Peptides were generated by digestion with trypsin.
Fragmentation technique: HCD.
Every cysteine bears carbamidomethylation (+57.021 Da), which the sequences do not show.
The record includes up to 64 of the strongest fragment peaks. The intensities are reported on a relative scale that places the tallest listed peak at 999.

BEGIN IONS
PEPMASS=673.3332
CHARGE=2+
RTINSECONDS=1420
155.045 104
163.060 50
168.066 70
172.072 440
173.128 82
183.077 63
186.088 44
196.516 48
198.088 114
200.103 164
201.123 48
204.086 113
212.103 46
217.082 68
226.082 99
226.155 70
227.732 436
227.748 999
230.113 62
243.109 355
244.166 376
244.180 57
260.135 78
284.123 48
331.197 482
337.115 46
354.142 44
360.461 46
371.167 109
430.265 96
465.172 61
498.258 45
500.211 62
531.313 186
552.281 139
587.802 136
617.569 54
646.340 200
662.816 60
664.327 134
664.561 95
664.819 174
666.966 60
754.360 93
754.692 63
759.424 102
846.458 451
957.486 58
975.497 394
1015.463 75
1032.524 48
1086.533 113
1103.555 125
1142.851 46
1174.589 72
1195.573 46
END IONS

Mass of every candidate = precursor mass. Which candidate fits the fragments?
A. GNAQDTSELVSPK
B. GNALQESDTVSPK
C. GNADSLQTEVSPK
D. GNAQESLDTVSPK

Answer: D
Matched b and y fragment ions: 13 for A, 12 for B, 10 for C and 17 for D.

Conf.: very strong
Ion assignments: b(2)-17 (155.045) | b(2) (172.072) | internal SL-28 (173.128) | internal NA (186.088) | internal AQ (200.103) | internal SL (201.123) | internal ES (217.082) | b(3)-17 (226.082) | y(2)-18 (226.155) | b(3) (243.109) | y(2) (244.166) | y(3) (331.197) | b(4)-17 (354.142) | b(4) (371.167) | y(4) (430.265) | b(5) (500.211) | y(5) (531.313) | y(10)^2 (552.281) | y(11)^2 (587.802) | y(6) (646.340) | precursor-18^2 (664.327) | precursor-17^2 (664.819) | y(7) (759.424) | y(8) (846.458) | y(9)-18 (957.486) | y(9) (975.497) | b(10) (1015.463) | y(10)-17 (1086.533) | y(10) (1103.555) | y(11) (1174.589)